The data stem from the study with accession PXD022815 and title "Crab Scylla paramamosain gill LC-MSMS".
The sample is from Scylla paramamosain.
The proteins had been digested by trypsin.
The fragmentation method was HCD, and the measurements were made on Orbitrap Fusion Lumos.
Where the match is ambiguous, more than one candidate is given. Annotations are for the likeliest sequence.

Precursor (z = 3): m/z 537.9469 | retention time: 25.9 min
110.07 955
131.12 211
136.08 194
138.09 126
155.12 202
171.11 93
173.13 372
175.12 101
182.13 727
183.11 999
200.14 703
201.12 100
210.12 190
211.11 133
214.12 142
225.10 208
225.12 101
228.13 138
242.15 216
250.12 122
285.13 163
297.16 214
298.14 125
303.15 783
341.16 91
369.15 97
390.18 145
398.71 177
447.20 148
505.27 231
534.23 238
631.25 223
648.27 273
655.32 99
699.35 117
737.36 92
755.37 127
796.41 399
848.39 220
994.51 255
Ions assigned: 175.12 -> y1, 505.27 -> y5, 699.35 -> y7, 796.41 -> y8, 398.71 -> y8^2, 994.51 -> y10, 242.15 -> b2, 225.12 -> b2-NH3, 110.07 -> immonium H, 136.08 -> immonium Y
Interpretation: LQVNYPTPGHSVSGR
Confidence: 90%
Calculated monoisotopic mass: 1610.8165 Da | Bond coverage: 6 of 14 | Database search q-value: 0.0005 | Measured neutral mass: 1610.819 Da | Residues the ladder does not order: L1-Q2, V3-Y5, P6-T7, G9-H10, S11-G14